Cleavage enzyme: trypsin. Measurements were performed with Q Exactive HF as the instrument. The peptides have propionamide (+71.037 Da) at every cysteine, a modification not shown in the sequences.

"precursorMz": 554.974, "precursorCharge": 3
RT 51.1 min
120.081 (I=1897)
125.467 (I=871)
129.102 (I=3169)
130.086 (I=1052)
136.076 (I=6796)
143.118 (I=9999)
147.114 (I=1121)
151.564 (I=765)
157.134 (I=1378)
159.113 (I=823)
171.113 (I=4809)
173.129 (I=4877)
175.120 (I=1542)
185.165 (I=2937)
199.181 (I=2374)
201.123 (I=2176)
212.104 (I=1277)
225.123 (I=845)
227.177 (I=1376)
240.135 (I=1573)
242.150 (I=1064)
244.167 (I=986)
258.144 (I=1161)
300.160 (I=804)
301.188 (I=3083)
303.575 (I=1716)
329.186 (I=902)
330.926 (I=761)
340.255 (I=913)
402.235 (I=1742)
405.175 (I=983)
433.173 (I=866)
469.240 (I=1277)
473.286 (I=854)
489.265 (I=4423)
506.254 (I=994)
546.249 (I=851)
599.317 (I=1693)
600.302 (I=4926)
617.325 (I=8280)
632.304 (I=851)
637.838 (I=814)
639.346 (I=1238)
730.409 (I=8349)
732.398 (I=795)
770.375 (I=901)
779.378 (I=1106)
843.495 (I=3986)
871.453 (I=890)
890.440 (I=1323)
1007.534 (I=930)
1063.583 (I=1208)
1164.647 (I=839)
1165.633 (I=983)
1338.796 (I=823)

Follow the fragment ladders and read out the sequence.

The 3+ precursor ion, m/z 554.974, has neutral mass 1661.900 Da.

Series: y; read from: C-terminus; start: water plus a proton (19.018):
y1 147.114: +128.096 = K
y2 244.167: +97.053 = P
y3 301.188: +57.021 = G
y4 402.235: +101.047 = T
y5 489.265: +87.030 = S
y6 617.325: +128.060 = Q
y7 730.409: +113.084 = L/I
y8 843.495: +113.086 = L/I
y10 1063.583: +220.088 = a gap that could be G + Y
y11 1164.647: +101.064 = T
End of the y ladder to MH+: 498.26 = a gap that this step does not resolve

b ions: N-terminus first, starting mass one proton (1.007):
b2 171.113: +170.106 = a gap that could be A + V, or G + L/I
b3 258.144: +87.031 = S

b 258.144 plus y 1164.647 differs from the neutral mass plus two protons by 241.12 = a gap that could be L/I + Q

That gives (170.106 Da)S(241.12 Da)T(220.088 Da)LLQSTGPK; these steps do not settle the rest. L = Leu or Ile.

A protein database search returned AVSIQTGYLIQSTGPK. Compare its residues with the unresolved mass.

AV weighs 170.106, for the gap of 170.106.
IQ weighs 241.143, for the gap of 241.12.
GY weighs 220.085, for the gap of 220.088.
Its calculated mass is 1661.899 Da, and the precursor gives 1661.900.

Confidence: 0.99
Ions assigned:
147.11: y1
244.17: y2
301.19: y3
402.24: y4
489.27: y5
617.33: y6
730.41: y7
843.50: y8
1063.58: y10
1164.65: y11
171.11: b2
258.14: b3
129.10: y1-18
130.09: y1-17
599.32: y6-18
600.30: y6-17
300.16: y6-18^2
637.84: y12-18^2
240.14: b3-18
639.35: b7-18
143.12: a2
173.13: int SI-28
199.18: int LI-28
201.12: int SI
227.18: int LI
242.15: int IQ
136.08: imm(Y)